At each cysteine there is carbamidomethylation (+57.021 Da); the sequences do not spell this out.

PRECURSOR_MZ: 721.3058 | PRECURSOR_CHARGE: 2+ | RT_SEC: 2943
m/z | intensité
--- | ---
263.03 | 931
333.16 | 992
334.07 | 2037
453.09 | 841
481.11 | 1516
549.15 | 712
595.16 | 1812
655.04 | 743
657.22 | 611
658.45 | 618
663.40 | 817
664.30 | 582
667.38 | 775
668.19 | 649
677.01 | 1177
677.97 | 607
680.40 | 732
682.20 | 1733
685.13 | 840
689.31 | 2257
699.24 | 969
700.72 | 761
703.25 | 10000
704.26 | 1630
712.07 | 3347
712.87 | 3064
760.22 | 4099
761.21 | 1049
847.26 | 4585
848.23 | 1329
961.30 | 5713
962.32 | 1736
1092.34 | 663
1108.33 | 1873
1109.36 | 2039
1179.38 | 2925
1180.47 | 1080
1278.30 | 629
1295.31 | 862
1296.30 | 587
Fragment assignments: {"y2+ +WK": 333.16, "y4+ +SE": 549.15, "y5+ +N": 663.40, "y6+ +P": 760.22, "y7+ +S": 847.26, "y8+ +N": 961.30, "y9+ +F": 1108.33, "y10+ +A": 1179.38, "b2+ +DM[Oxidation]": 263.03, "b3+ +A": 334.07, "b4+ +F": 481.11, "b5+ +N": 595.16, "b6+ +S": 682.20, "b10+": 1109.36, "b11+ +W": 1295.31, "b10-NH3+": 1092.34, "b11-NH3+": 1278.30, "a4+": 453.09, "precursor-H2O++": 712.07, "y7+ isotope": 848.23, "y10+ isotope": 1180.47, "b11+ isotope": 1296.30}
Ranked matches:
1. DM[Oxidation]AFNSPNSEWK (prob. 0.99)
Modifications: oxidation on M2
Elemental formula: C62H88N16O22S
Monoisotopic mass: 1440.5980 Da
Mass error: -0.6 ppm
Matched intensity: 59%
From protein: AsmA family protein YicH (yicH, P31433)
Location: 128-139
Organism: Escherichia coli

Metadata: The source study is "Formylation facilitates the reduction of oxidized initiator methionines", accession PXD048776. Sample origin: Escherichia coli. Conditions of this sample: method: C18 nanoLC, Orbitrap Fusion Lumos, positive mode, DDA CID. Protease used: trypsin. Peptide fragmentation: CID. Expect fragment mass errors of up to 0.5 m/z.